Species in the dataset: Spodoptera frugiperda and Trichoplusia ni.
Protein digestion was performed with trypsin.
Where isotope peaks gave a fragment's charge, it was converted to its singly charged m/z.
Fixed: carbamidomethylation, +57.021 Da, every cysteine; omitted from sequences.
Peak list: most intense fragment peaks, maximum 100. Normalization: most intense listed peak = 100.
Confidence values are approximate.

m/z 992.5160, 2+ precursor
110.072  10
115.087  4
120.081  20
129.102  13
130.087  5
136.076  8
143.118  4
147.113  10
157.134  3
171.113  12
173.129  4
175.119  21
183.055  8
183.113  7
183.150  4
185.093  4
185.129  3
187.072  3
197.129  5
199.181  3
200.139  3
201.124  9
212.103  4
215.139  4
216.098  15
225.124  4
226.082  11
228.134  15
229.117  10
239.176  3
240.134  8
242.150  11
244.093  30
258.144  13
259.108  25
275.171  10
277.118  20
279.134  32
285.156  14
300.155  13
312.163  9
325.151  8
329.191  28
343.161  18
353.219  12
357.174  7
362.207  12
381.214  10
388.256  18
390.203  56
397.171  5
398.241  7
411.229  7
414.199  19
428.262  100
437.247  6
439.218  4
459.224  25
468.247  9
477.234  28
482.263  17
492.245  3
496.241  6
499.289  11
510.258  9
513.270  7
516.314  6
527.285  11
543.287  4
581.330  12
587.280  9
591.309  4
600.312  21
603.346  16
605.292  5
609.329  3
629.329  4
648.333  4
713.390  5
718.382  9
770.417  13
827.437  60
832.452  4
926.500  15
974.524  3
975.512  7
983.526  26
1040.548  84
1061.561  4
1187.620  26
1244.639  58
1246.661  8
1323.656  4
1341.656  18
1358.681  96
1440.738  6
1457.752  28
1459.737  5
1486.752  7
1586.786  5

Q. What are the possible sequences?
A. LGLNEVNGFGGVGGIGDVGPR (very strong)

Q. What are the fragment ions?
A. 175.119 is y1 | 329.191 is y3 | 428.262 is y4 | 543.287 is y5 | 600.312 is y6 | 713.390 is y7 | 770.417 is y8 | 827.437 is y9 | 926.500 is y10 | 983.526 is y11 | 1040.548 is y12 | 1187.620 is y13 | 1244.639 is y14 | 1358.681 is y15 | 1457.752 is y16 | 1586.786 is y17 | 171.113 is b2 | 398.241 is b4 | 527.285 is b5 | 312.163 is y3-17 | 411.229 is y4-17 | 1341.656 is y15-17 | 1440.738 is y16-17 | 381.214 is b4-17 | 510.258 is b5-17 | 609.329 is b6-17 | 143.118 is a2 | 499.289 is a5 | 200.139 is int LN-28 | 201.124 is int EV-28 | 216.098 is int NE-28 | 226.082 is int NE-18 | 228.134 is int LN | 229.117 is int EV | 244.093 is int NE | 285.156 is int GLN | 325.151 is int NEV-18 | 343.161 is int NEV | 357.174 is int LNE | 414.199 is int GLNE | 120.081 is immonium F

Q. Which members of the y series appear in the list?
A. y1, y3, y4, y5, y6, y7, y8, y9, y10, y11, y12, y13, y14, y15, y16 and y17.

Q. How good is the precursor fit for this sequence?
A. Expected m/z 992.5160; deviation 0.0 ppm.

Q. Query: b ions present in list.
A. b2, b4 and b5.

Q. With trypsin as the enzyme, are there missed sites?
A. Missed sites: 0.